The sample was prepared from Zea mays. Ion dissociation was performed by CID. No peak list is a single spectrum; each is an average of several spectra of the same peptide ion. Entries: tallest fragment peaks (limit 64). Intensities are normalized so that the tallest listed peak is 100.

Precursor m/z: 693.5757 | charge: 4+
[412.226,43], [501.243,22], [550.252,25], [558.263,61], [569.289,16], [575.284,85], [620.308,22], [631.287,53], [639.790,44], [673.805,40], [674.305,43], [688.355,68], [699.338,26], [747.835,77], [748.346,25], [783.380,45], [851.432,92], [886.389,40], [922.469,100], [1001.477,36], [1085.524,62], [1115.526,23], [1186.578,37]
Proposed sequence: PVDKEVDFANYFC[Carbamidomethyl]TYAYLYHQK [99%]
Modifications: carbamidomethylation on C13
Calculated mass: 2770.2737 Da
Explained intensity: 80%
What each peak is:
m/z 412.226: y3
m/z 575.284: y4
m/z 688.355: y5
m/z 851.432: y6
m/z 922.469: y7
m/z 1085.524: y8
m/z 1186.578: y9
m/z 673.805: y10 2+
m/z 569.289: b5
m/z 783.380: b7
m/z 1001.477: b9
m/z 501.243: b9 2+
m/z 1115.526: b10
m/z 558.263: b10 2+
m/z 639.790: b11 2+
m/z 631.287: b11-NH3 2+
m/z 674.305: y10 2+ isotope